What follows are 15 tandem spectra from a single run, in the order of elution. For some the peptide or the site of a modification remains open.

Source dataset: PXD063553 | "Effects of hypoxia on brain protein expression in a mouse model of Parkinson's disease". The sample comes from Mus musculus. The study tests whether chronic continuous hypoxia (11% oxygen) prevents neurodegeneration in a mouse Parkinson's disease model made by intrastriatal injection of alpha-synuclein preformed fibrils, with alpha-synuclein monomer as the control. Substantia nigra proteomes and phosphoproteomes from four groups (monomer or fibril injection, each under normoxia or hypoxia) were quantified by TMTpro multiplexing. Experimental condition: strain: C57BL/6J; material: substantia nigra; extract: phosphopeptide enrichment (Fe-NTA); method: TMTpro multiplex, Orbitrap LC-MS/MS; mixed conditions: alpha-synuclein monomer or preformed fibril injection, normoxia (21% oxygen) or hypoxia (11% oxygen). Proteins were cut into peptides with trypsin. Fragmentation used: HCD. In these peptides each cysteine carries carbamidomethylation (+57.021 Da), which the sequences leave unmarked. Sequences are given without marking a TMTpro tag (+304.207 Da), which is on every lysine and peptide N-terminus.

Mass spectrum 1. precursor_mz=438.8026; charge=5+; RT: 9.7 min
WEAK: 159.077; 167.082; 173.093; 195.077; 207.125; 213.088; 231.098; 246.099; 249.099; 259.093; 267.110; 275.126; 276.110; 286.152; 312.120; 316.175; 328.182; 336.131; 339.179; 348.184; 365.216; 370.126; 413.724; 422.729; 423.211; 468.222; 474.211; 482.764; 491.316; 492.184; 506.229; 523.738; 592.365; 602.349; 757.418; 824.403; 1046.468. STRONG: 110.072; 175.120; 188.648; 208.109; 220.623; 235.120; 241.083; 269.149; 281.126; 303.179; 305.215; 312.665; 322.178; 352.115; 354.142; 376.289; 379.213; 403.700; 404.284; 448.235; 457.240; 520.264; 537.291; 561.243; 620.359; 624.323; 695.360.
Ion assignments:
175.120  y1
303.179  y2
220.623  y3^2+
537.291  y4
269.149  y4^2+
624.323  y5
312.665  y5^2+
695.360  y6
348.184  y6^2+
824.403  y7
404.284  b1
491.316  b2
620.359  b3
757.418  b4
379.213  b4^2+
422.729  b5^2+
506.229  b6^2+
286.152  y2-17
423.211  y3-17
520.264  y4-17
339.179  y6-18^2+
403.700  y7-18^2+
468.222  y8-18^2+
602.349  b3-18
413.724  b5-18^2+
457.240  b6-98^2+
376.289  a1
592.365  a3
159.077  int AS
207.125  int PH-28
231.098  int EE-28
235.120  int PH
241.083  int EE-18
249.099  int EH-18
259.093  int EE
267.110  int EH
336.131  int SEH-18
354.142  int SEH
110.072  imm H
305.215  tag ion
Top candidate: VSEHSS[+79.9663]PEEEASPHQR
Probability correct: 0.65
Other possibilities: VSEHS[+79.9663]SPEEEASPHQR (prob. 0.35)

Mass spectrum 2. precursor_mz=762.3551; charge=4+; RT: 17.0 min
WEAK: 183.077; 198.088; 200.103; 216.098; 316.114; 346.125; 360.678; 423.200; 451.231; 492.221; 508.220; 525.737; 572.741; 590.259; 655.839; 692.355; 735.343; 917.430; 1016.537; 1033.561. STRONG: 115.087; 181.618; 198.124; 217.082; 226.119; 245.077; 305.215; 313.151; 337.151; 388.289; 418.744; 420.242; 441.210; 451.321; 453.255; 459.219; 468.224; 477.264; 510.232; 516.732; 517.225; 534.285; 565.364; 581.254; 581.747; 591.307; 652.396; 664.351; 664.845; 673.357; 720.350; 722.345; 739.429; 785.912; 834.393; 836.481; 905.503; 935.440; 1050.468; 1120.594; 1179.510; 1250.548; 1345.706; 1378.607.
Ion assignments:
451.321  y1
565.364  y2
652.396  y3
739.429  y4
836.481  y5
418.744  y5^2+
722.345  y10^2+
420.242  b1
477.264  b2
534.285  b3
591.307  b4
720.350  b5
834.393  b6
935.440  b7
1050.468  b8
1179.510  b9
1250.548  b10
1378.607  b11
905.503  y6-98
453.255  y6-98^2+
1033.561  y7-98
1120.594  y8-98
1345.706  y10-98
673.357  y10-98^2+
785.912  y12-98^2+
917.430  b7-18
692.355  a5
198.088  int NT-18
198.124  int QP-28
200.103  int AQ
216.098  int NT
217.082  int TD
226.119  int QP
245.077  int DE
313.151  int PQS
316.114  int DEA
346.125  int TDE
441.210  int QPQS
451.231  int QPQP
305.215  tag ion
Top candidate: DGGGENTDEAQPQPQSQS[+79.9663]PSSNK
Probability correct: 0.99

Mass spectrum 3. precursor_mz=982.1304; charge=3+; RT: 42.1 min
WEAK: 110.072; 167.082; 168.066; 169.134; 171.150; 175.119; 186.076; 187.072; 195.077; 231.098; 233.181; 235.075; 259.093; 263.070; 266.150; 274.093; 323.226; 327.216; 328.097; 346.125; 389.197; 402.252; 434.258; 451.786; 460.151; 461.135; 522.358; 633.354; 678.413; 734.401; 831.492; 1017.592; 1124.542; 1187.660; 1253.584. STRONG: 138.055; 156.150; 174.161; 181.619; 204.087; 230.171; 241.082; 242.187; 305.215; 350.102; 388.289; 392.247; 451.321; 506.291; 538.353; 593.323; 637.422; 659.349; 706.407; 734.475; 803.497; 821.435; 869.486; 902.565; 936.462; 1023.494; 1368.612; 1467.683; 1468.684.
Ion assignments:
451.321  y1
538.353  y2
637.422  y3
734.475  y4
392.247  b1
506.291  b2
593.323  b3
706.407  b4
821.435  b5
936.462  b6
1023.494  b7
1124.542  b8
1253.584  b9
1368.612  b10
1467.683  b11
803.497  y5-98
402.252  y5-98^2+
902.565  y6-98
451.786  y6-98^2+
1017.592  y7-98
678.413  a4
231.098  int TE
235.075  int SM[+15.9949]
263.070  int M[+15.9949]D
346.125  int TED
350.102  int SM[+15.9949]D
305.215  tag ion
1468.684  b11 iso1
Top candidate: SNSLDDSTEDVQSM[+15.9949]DVS[+79.9663]PVSK
Probability correct: 0.99

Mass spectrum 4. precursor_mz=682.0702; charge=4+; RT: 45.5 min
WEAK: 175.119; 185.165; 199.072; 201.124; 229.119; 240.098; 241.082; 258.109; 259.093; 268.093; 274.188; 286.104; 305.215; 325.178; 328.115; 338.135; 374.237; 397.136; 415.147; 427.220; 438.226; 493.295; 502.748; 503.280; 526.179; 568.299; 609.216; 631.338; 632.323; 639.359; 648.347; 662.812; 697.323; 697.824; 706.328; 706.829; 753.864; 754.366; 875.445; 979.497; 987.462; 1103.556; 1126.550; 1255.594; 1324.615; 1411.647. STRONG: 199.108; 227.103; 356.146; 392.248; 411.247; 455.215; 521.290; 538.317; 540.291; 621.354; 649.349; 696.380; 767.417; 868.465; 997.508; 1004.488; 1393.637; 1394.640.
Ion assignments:
175.119  y1
274.188  y2
411.247  y3
540.291  y4
639.359  y5
696.380  y6
767.417  y7
868.465  y8
997.508  y9
1126.550  y10
1255.594  y11
392.248  b1
521.290  b2
649.349  b3
875.445  b5
1004.488  b6
1103.556  b7
979.497  y9-18
1324.615  y12-98
662.812  y12-98^2+
1411.647  y13-98
706.328  y13-98^2+
503.280  b2-18
631.338  b3-18
632.323  b3-17
987.462  b6-17
493.295  a2
621.354  a3
199.108  int PE-28
201.124  int LS
227.103  int PE
229.119  int EV
240.098  int EQ-18
241.082  int EE-18
258.109  int EQ
259.093  int EE
338.135  int PEE-18
356.146  int PEE
455.215  int PEEV
568.299  int PEEVL
305.215  tag ion
706.829  y13-98^2+ iso1
Top candidate: SEQPEEVLSS[+79.9663]EEETAGVEHVR
Probability correct: 0.95

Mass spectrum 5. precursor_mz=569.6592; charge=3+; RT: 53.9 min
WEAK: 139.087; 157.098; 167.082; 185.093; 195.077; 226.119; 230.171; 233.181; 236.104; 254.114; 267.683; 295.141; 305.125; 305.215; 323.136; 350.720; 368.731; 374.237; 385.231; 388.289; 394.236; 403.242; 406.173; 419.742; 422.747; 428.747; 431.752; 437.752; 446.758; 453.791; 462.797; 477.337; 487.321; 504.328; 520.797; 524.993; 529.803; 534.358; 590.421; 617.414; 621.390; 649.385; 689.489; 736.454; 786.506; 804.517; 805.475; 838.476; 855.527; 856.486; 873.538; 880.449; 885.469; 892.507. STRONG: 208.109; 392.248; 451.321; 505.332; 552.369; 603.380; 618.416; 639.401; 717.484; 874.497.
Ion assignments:
451.321  y1
552.369  y2
639.401  y3
736.454  y4
368.731  y4^2+
392.248  b1
505.332  b2
618.416  b3
717.484  b4
804.517  b5
534.358  y2-18
267.683  y2-18^2+
621.390  y3-18
805.475  y5-98
403.242  y5-98^2+
892.507  y6-98
446.758  y6-98^2+
487.321  b2-18
786.506  b5-18
873.538  b6-98
477.337  a2
590.421  a3
689.489  a4
157.098  int PS-28
167.082  int PS-18
185.093  int PS
305.215  tag ion
Top candidate: SLLVSS[+79.9663]PSTK
Probability correct: 0.99

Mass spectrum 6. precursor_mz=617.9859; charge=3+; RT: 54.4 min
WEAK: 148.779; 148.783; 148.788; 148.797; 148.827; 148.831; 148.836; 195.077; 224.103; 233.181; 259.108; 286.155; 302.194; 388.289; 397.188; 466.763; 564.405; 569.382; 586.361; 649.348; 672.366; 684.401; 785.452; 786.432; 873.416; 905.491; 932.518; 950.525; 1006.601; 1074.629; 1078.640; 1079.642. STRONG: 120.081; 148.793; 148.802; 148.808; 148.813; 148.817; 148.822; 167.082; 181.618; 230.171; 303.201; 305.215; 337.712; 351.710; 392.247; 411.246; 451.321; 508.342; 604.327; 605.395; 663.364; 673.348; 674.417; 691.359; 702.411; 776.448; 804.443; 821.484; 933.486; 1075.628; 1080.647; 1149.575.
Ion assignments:
451.321  y1
508.342  y2
605.395  y3
303.201  y3^2+
392.247  b1
604.327  b3
691.359  b4
804.443  b5
933.486  b6
674.417  y4-98
337.712  y4-98^2+
821.484  y5-98
411.246  y5-98^2+
950.525  y6-98
673.348  b4-18
786.432  b5-18
1149.575  b8-98
663.364  a4
776.448  a5
905.491  a6
120.081  imm F
305.215  tag ion
Top candidate: SPDSLEFS[+79.9663]PGK
Probability correct: 0.99

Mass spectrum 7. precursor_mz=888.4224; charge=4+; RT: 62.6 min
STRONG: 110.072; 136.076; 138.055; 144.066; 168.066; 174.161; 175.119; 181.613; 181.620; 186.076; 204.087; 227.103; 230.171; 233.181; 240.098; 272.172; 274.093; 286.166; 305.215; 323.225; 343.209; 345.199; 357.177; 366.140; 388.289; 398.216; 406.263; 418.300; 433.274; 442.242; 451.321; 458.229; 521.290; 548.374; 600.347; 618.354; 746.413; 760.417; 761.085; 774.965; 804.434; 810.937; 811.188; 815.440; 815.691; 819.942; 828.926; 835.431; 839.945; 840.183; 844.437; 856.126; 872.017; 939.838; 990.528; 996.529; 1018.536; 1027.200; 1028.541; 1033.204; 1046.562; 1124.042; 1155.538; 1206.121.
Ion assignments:
175.119  y1
600.347  y5
433.274  b1
618.354  b3
746.413  b5
1028.541  b8-17
110.072  imm H
305.215  tag ion
Top candidate: QGQAGLDAVPTQAATHDNEWEM[+15.9949]LS[+79.9663]PQLSR
Probability correct: 0.50

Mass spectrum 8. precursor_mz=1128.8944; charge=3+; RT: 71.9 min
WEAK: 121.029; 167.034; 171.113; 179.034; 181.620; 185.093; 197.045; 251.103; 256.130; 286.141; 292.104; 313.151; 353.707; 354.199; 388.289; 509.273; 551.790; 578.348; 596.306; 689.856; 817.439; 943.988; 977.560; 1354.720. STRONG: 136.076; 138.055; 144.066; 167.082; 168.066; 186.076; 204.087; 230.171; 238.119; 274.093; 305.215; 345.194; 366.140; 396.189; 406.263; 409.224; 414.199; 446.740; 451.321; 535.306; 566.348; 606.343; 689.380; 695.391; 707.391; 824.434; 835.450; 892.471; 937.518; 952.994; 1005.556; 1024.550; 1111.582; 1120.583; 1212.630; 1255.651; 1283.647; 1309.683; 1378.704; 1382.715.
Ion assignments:
451.321  y1
566.348  y2
695.391  y3
824.434  y4
937.518  y5
1024.550  y6
1111.582  y7
1212.630  y8
1309.683  y9
406.263  b1
535.306  b2
606.343  b3
707.391  b4
835.450  b5
892.471  b6
1005.556  b7
1120.583  b8
1283.647  b9
1382.715  b10
1378.704  y10-98
689.856  y10-98^2+
952.994  y16-98^2+
689.380  b4-18
817.439  b5-18
578.348  a3
977.560  a7
1255.651  a9
1354.720  a10
167.082  int PS-18
171.113  int GL
185.093  int PS
238.119  int PSA-18
256.130  int PSA
286.141  int GLD
313.151  int PSAG
414.199  int QGLD
136.076  imm Y
305.215  tag ion
Top candidate: TEATQGLDYVPSAGTIS[+79.9663]PTSSLEEDK
Probability correct: 0.98

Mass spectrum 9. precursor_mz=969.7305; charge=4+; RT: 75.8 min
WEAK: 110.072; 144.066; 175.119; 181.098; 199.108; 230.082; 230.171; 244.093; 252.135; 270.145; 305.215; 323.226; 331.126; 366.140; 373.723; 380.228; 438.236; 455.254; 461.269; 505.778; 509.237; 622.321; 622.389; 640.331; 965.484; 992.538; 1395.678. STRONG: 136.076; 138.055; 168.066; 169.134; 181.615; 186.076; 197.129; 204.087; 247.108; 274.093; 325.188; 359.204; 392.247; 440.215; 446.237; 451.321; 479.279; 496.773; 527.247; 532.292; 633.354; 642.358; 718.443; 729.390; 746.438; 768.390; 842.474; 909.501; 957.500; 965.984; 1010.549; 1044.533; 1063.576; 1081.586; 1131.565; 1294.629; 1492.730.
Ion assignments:
175.119  y1
359.204  y3
446.237  y4
642.358  y6
729.390  y7
842.474  y8
957.500  y9
1044.533  y10
1131.565  y11
1294.629  y12
1395.678  y13
1492.730  y14
392.247  b1
479.279  b2
633.354  b4
746.438  b5
909.501  b6
1010.549  b7
1081.586  b8
461.269  b2-18
992.538  b7-18
1063.576  b8-18
718.443  a5
169.134  int PV-28
181.098  int PT-18
197.129  int PV
199.108  int PT
244.093  int QD
252.135  int TAP-18
270.145  int TAP
325.188  int PVQ
331.126  int QDS
440.215  int PVQD
527.247  int PVQDS
640.331  int PVQDSL
136.076  imm Y
305.215  tag ion
Top candidate: SSPGLYTAPVQDSLQPTAVS[+79.9663]PTYSSDISPVSPSR
Probability correct: 0.80
Other possibilities: SSPGLYTAPVQDSLQPT[+79.9663]AVSPTYSSDISPVSPSR (prob. 0.10); SSPGLYTAPVQDS[+79.9663]LQPTAVSPTYSSDISPVSPSR (prob. 0.05)

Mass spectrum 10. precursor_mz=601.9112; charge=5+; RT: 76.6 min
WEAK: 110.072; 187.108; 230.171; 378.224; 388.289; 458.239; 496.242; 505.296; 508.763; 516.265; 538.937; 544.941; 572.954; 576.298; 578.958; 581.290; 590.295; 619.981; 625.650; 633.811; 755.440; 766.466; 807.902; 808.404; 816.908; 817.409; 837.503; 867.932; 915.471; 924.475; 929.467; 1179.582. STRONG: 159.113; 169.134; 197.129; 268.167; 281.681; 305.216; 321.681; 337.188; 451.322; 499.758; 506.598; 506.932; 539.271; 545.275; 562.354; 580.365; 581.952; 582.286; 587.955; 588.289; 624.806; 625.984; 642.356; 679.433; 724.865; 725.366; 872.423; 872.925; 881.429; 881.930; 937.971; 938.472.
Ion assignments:
451.322  y1
580.365  y2
679.433  y3
766.466  y4
837.503  y5
505.296  b2
642.356  b3
321.681  b3^2+
755.440  b4
378.224  b4^2+
915.471  b5
458.239  b5^2+
508.763  b6^2+
1179.582  b7
590.295  b7^2+
633.811  b8^2+
562.354  y2-18
281.681  y2-18^2+
499.758  b6-18^2+
581.290  b7-18^2+
624.806  b8-18^2+
724.865  b10-98^2+
816.908  b12-98^2+
881.429  b13-98^2+
937.971  b14-98^2+
159.113  int SV-28
169.134  int PV-28
187.108  int SV
197.129  int PV
268.167  int PVA
110.072  imm H
305.216  tag ion
725.366  b10-98^2+ iso1
817.409  b12-98^2+ iso1
881.930  b13-98^2+ iso1
938.472  b14-98^2+ iso1
Top candidate: AEHICTYSLS[+79.9663]PSELPVASVEK
Probability correct: 0.75
Other possibilities: AEHICTYS[+79.9663]LSPSELPVASVEK (prob. 0.20)

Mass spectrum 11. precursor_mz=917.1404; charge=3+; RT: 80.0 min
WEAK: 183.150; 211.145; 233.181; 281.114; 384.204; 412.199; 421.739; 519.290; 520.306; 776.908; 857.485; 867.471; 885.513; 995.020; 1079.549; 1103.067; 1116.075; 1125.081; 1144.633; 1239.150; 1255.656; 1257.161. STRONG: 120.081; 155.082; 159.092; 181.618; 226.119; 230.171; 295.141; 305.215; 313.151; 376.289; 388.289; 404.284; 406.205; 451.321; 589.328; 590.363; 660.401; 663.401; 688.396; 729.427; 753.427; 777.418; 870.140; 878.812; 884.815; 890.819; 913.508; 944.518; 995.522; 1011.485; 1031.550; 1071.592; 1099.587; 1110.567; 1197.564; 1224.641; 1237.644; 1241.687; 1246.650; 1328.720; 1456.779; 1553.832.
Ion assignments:
451.321  y1
663.401  y3
404.284  b1
590.363  b2
753.427  b3
867.471  b4
1031.550  y15-98^2+
995.020  b14-98^2+
376.289  a1
159.092  imm W
305.215  tag ion
Top candidate: VWYNVENWRPAVTS[+79.9663]PDK
Probability correct: 0.80
Other possibilities: VWYNVENWRPAVT[+79.9663]SPDK (prob. 0.10)

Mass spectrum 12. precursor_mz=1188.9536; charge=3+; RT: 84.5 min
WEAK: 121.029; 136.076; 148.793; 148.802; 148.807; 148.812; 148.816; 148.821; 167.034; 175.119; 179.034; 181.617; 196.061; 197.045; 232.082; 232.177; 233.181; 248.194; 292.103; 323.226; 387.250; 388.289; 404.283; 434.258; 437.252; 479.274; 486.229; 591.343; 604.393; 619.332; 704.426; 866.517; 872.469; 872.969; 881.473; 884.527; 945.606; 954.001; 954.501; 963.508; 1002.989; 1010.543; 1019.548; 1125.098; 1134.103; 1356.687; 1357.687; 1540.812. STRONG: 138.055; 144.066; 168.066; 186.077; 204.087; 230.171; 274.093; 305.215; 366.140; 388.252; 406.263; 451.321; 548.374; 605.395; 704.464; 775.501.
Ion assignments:
451.321  y1
548.374  y2
605.395  y3
704.464  y4
775.501  y5
388.252  y5^2+
945.606  y7
486.229  b1
1002.989  b14^2+
866.517  b5-98
619.332  b8-18^2+
872.469  b13-98^2+
954.001  b14-98^2+
1010.543  b15-98^2+
479.274  int PPQR
136.076  imm Y
305.215  tag ion
872.969  b13-98^2+ iso1
954.501  b14-98^2+ iso1
Top candidate: T[+79.9663]PPQRPPPQGCLQYILDCNGIAVGPK
Probability correct: 0.75
Other possibilities: TPPQRPPPQGCLQY[+79.9663]ILDCNGIAVGPK (prob. 0.15)

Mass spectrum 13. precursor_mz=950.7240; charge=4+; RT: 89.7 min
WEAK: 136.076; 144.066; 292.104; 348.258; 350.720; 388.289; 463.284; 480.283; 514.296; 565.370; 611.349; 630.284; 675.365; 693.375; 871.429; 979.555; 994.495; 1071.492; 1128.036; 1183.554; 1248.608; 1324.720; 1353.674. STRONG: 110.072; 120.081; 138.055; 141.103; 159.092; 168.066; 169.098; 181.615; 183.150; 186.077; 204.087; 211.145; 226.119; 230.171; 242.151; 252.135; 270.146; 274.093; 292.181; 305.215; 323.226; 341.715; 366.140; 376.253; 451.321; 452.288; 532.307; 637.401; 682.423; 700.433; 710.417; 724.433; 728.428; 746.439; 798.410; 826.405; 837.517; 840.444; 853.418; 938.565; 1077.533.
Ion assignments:
451.321  y1
637.401  y2
724.433  y3
837.517  y4
938.565  y5
1324.720  y9
376.253  b1
463.284  b2
630.284  b3
826.405  b5
994.495  b7
853.418  y12-17^2+
532.307  b3-98
728.428  b5-98
1077.533  b8-18
348.258  a1
798.410  a5
141.103  int PA-28
169.098  int PA
183.150  int PI-28
211.145  int PI
242.151  int LQ
252.135  int PAT-18
270.146  int PAT
452.288  int PILQ
480.283  int PATPI
565.370  int PILQL
110.072  imm H
159.092  imm W
305.215  tag ion
Top candidate: ASS[+79.9663]PVPATPILQLEECCTHNNSATLSWK
Probability correct: 0.90

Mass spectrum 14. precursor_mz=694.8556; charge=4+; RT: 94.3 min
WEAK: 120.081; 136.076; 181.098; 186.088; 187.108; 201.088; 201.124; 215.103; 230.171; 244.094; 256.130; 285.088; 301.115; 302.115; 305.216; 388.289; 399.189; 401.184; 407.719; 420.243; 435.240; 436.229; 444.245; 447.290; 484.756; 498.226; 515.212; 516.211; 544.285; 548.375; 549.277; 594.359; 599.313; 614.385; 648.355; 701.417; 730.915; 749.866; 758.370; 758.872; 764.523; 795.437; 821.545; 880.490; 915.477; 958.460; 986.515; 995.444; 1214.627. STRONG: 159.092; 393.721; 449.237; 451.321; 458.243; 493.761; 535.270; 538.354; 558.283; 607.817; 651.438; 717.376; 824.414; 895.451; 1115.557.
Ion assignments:
451.321  y1
538.354  y2
651.438  y3
764.523  y4
821.545  y5
420.243  b1
535.270  b2
648.355  b3
717.376  b4-98
915.477  b6-98
995.444  b6-18
986.515  b7-98
1115.557  b8-98
1214.627  b9-98
186.088  int QG
187.108  int DV-28
201.088  int AE
201.124  int IS
215.103  int DV
244.094  int DQ
301.115  int DQG
302.115  int WD
399.189  int PTAE
401.184  int VWD
516.211  int WDVD
159.092  imm W
305.216  tag ion
Top candidate: DDLS[+79.9663]PTAEVWDVDQGLISK
Probability correct: 0.99

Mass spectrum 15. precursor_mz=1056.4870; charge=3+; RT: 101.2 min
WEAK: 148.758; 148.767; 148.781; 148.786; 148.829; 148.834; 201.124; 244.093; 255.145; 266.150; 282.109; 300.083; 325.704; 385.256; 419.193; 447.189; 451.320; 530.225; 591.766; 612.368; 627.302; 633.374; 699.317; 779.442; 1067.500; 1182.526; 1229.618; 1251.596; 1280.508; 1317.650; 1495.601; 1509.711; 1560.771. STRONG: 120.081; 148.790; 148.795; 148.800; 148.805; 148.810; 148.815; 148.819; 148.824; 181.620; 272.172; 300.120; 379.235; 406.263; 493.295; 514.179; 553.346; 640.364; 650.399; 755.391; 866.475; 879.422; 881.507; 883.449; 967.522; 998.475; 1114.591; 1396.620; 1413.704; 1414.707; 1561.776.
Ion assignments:
272.172  y2
385.256  y3
553.346  y5
650.399  y6
325.704  y6^2+
779.442  y7
866.475  y8
967.522  y9
1114.591  y10
1229.618  y11
1413.704  y13
1560.771  y14
406.263  b1
493.295  b2
640.364  b3
755.391  b4
883.449  b5
998.475  b6
1280.508  b8
255.145  y2-17
633.374  y6-17
1067.500  b7-98
1182.526  b8-98
1396.620  b10-98
1509.711  b11-98
612.368  a3
244.093  int DQ
266.150  int PPA
282.109  int PSD-18
300.120  int PSD
379.235  int PPAL
447.189  int FPSD
120.081  imm F
1414.707  y13 iso1
1561.776  y14 iso1
Top candidate: TSFDQDS[+79.9663]DVDIFPSDFTSEPPALPR
Probability correct: 0.99